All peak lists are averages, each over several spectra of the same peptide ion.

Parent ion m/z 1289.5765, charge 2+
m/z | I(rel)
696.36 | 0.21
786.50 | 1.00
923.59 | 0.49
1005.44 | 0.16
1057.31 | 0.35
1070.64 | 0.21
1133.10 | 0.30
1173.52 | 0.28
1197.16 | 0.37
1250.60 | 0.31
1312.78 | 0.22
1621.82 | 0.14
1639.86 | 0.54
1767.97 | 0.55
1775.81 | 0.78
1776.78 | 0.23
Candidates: {"QGGASQSDKT(+79.97)PEELFHPLGADSQV": "40%", "QGGASQS(+79.97)DKTPEELFHPLGADSQV": "25%", "QGGAS(+79.97)QSDKTPEELFHPLGADSQV": "25%"}
Explained peaks (first sequence): y8 786.50, y9 923.59, y10 1070.64, y12 1312.78, y20++ 1133.10, y22++ 1197.16, y15-H3PO4 1621.82, b16-NH3 1775.81, b16-NH3 isotope 1776.78

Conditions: The analysed material came from Plasmodium falciparum. Fragment ions were generated by CID. MS2 resolution: low (0.5 m/z tolerance).